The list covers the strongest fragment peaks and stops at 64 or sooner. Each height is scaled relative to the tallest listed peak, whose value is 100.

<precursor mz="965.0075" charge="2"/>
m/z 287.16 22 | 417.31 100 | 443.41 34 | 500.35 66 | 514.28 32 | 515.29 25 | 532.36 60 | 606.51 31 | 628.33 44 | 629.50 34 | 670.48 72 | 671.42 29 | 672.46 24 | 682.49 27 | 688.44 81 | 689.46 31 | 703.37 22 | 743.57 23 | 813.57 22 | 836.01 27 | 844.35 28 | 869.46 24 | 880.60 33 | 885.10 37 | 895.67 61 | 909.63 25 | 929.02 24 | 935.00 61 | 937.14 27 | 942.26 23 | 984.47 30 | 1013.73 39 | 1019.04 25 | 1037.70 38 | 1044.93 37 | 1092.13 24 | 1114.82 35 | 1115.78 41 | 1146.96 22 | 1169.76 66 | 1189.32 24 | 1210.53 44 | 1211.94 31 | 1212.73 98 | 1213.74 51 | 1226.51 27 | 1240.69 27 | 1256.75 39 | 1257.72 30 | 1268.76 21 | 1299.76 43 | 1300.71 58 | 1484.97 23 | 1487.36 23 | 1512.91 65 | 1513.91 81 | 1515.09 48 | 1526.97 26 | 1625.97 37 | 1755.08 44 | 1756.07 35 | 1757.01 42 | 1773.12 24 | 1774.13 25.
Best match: (+26.02)-IFVGGLSPEVTDRDLER
Match confidence: 0.90
PTMs: an acetaldehyde adduct on the N-terminus | Calculated mass: 1928.0003 Da | Share of listed intensity explained: 27% | Backbone bonds with an ion: 8 of 16 | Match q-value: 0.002 | Observed mass: 1928.000 Da
Explained peaks:
417.31 y3
688.44 y5
500.35 b5
1512.91 b14
895.67 y16^2
532.36 y4
1755.08 b16
1625.97 b15
1756.07 b16 13C
443.41 b4
689.46 y5 13C
682.49 b7-H2O
287.16 b2 or y2-NH3

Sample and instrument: Sample source (organism): Arabidopsis thaliana. Proteins were proteolysed with trypsin. Instrument: LTQ Orbitrap Velos. Low-resolution MS/MS; allow 0.5 m/z on fragment masses.